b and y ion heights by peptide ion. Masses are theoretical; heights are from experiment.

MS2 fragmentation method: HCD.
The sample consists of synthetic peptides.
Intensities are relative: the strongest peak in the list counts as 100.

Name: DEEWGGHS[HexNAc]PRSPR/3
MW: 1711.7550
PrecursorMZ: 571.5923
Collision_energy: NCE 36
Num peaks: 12
175.119 13 y(1)
245.077 74 b(2)
272.172 6 y(2)
306.682 5 y(5)^2
359.204 4 y(3)
374.119 13 b(3)
520.268 4 y(7)^2
548.778 13 y(8)^2
577.289 100 y(9)^2
612.358 5 y(5)
670.329 82 y(10)^2
734.850 46 y(11)^2

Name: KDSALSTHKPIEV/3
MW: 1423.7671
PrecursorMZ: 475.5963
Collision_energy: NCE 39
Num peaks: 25
118.086 100 y(1)
244.129 38 b(2)
247.129 8 y(2)
331.161 10 b(3)
361.713 7 y(6)^2
402.198 40 b(4)
412.237 3 y(7)^2
420.714 8 b(8)^2
455.753 3 y(8)^2
457.266 30 y(4)
484.762 20 b(9)^2
512.295 8 y(9)^2
515.282 23 b(5)
533.288 15 b(10)^2
547.814 2 y(10)^2
585.361 20 y(5)
589.830 5 b(11)^2
591.330 3 y(11)^2
602.314 7 b(6)
703.362 12 b(7)
722.420 8 y(6)
840.421 47 b(8)
910.499 5 y(8)
968.516 8 b(9)
1023.583 3 y(9)

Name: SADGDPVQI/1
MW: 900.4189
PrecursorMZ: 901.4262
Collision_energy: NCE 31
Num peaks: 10
159.076 11 b(2)
260.160 70 y(2)
274.103 15 b(3)
331.125 10 b(4)
359.229 9 y(3)
446.152 68 b(5)
456.282 100 y(4)
543.205 21 b(6)
642.273 96 b(7)
770.332 28 b(8)

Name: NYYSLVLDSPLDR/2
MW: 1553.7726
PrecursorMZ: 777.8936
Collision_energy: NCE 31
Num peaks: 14
175.119 20 y(1)
278.114 47 b(2)
441.177 41 b(3)
500.283 20 y(4)
528.209 9 b(4)
587.315 78 y(5)
641.293 6 b(5)
702.342 51 y(6)
740.361 8 b(6)
815.426 100 y(7)
914.494 78 y(8)
1027.578 30 y(9)
1114.610 70 y(10)
1277.674 48 y(11)

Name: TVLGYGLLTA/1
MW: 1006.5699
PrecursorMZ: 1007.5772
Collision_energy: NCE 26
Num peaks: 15
191.103 8 y(2)
201.123 16 b(2)
304.187 10 y(3)
314.207 12 b(3)
371.229 34 b(4)
417.271 2 y(4)
474.292 4 y(5)
534.292 22 b(5)
591.314 56 b(6)
637.356 18 y(6)
694.377 18 y(7)
704.398 100 b(7)
807.461 36 y(8)
817.482 46 b(8)
918.529 24 b(9)